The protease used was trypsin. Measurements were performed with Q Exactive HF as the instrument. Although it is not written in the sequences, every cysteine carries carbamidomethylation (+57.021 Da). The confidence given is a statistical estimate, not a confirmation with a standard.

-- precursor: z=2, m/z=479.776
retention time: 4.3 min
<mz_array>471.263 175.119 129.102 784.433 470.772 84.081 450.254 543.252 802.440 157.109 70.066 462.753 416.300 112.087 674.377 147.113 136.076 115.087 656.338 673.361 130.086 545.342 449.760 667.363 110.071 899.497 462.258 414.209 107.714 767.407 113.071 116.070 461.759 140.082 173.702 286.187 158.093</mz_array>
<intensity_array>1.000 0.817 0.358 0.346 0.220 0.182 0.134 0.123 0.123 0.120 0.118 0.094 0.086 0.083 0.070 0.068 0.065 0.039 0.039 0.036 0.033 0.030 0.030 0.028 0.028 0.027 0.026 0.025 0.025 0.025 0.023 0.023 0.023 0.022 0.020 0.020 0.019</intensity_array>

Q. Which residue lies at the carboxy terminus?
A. Arginine (R).

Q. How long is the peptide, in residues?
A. 7 residues in total.

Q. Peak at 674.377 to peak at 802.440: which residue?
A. Between the peaks lies a gap of 128.063, matching glutamine (Q), for which the residue mass is 128.059.

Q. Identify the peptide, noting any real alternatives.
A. RQEEIKR (confidence 98%)

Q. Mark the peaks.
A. immonium K-NH3 at 84.081; immonium R-NH3 at 112.087; y(1)-H2O at 157.109; y(1)-NH3 at 158.093; y(1) at 175.119; y(2)-NH3 at 286.187; b(3) at 414.209; y(3) at 416.300; p-H2O^2 at 470.772; p-NH3^2 at 471.263; b(4) at 543.252; y(4) at 545.342; b(5) at 656.338; y(5) at 674.377; b(6)-NH3 at 767.407; b(6) at 784.433; y(6) at 802.440

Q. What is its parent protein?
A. 40S ribosomal protein S6 (100118087, A0A7M7G153), residues 224 to 230.

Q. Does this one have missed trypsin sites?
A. 2, located after R1 and K6.

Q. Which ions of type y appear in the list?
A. y1, y3, y4, y5 and y6.

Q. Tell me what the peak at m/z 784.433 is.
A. m/z 784.433: b(6), the first 6 residues (RQEEIK), charge 1+.